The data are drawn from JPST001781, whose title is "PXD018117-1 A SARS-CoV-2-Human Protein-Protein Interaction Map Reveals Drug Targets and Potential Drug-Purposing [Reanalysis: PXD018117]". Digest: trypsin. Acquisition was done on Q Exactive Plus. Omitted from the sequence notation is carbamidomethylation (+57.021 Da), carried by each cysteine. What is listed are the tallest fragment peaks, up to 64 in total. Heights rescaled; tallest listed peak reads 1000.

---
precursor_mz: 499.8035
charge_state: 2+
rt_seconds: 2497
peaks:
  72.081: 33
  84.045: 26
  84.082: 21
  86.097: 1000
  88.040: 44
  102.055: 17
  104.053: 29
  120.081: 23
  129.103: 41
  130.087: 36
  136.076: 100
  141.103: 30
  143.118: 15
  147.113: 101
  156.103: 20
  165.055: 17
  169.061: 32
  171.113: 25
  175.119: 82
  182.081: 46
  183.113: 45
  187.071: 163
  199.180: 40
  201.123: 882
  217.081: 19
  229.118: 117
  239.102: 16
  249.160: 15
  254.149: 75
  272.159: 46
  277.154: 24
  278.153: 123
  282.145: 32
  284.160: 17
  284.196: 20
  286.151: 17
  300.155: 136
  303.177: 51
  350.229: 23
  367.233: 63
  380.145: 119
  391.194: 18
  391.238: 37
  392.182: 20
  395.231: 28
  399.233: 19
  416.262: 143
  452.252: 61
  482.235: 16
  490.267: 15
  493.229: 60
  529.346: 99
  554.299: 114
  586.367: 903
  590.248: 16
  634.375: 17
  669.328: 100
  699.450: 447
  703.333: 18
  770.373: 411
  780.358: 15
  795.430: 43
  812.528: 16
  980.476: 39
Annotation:
175.119: y1 +R
303.177: y2 +Q
416.262: y3 +L
529.346: y4 +L
586.367: y5 +G
699.450: y6 +I
350.229: y6^2+
812.528: y7 +I
187.071: b2 +EG
300.155: b3 +I
286.151: y2-NH3
399.233: y3-NH3
169.061: b2-H2O
282.145: b3-H2O
395.231: b4-H2O
452.252: b5-H2O
102.055: a1
272.159: a3
143.118: int(GI-CO)
171.113: int(GI)
284.196: int(GII)
84.045: imm. E-H2O
86.097: imm. L/I
Possible identities:
- EGIIGLLQR (99%)
PTMs: none | Formula: C44H79N13O13 | Precursor error: +0.4 ppm | Share of listed intensity explained: 53% | Cleavages seen: 7 of 8 | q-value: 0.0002 | Observed mass: 997.592 Da | Residues the ladder does not order: E1-G2